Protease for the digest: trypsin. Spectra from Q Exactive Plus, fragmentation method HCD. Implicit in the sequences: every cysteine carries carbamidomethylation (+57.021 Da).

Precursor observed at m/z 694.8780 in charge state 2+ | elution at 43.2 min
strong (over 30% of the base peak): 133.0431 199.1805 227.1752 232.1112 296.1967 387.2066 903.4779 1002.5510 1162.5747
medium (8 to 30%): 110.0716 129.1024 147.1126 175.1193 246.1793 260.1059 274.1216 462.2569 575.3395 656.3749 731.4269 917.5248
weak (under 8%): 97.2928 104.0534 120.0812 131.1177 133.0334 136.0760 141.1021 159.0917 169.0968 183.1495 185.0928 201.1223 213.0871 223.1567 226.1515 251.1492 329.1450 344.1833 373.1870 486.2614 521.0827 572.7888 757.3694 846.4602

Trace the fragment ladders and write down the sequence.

The precursor's neutral mass is 1387.741 Da, given m/z 694.8780 and charge 2+.

From a start of water plus a proton (19.018), the y ions read from the C-terminal end:
y1 147.1126: +128.0948 = K
y2 246.1793: +99.0667 = V
y4 462.2569: +216.0776 = a gap that fits D + T, or E + S (order open)
y5 575.3395: +113.0826 = L/I
y(n) 731.4269: +156.0874 = a gap that fits R, or G + V (order open)
y(n) 846.4602: +115.0333 = D
y(n) 903.4779: +57.0177 = G
y(n) 1002.5510: +99.0731 = V
y(n) 1162.5747: +160.0237 = C(+57.02)
Final y -> MH+: 226.17 = perhaps L/I + L/I

Reading from the N-terminal end, the b series starts at a proton (1.007):
b2 227.1752: +226.1679 = perhaps L/I + L/I
b3 387.2066: +160.0314 = C(+57.02)

From these steps alone: {226.1679}CVGD{156.0874}L{216.0776}VK. Any L could be I.

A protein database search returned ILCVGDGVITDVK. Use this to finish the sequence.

IL weighs 226.168, for the gap of 226.1679.
GV weighs 156.090, for the gap of 156.0874.
TD weighs 216.075, for the gap of 216.0776.
Peptide mass: 1387.738 Da (calculated).

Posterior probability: 0.99
Ions assigned:
| m/z | ion |
|---|---|
| 147.11 | y1 |
| 246.18 | y2 |
| 462.26 | y4 |
| 575.34 | y5 |
| 731.43 | y7 |
| 846.46 | y8 |
| 903.48 | y9 |
| 1002.55 | y10 |
| 1162.57 | y11 |
| 227.18 | b2 |
| 387.21 | b3 |
| 129.10 | y1-H2O |
| 344.18 | y3-NH3 |
| 572.79 | y11-H2O(2+) |
| 199.18 | a2 |
| 232.11 | CV-CO internal |
| 260.11 | CV internal |
| 274.12 | LC internal |
| 329.15 | VGDG internal |
| 373.19 | LCV internal |
| 133.04 | immonium C(cam) |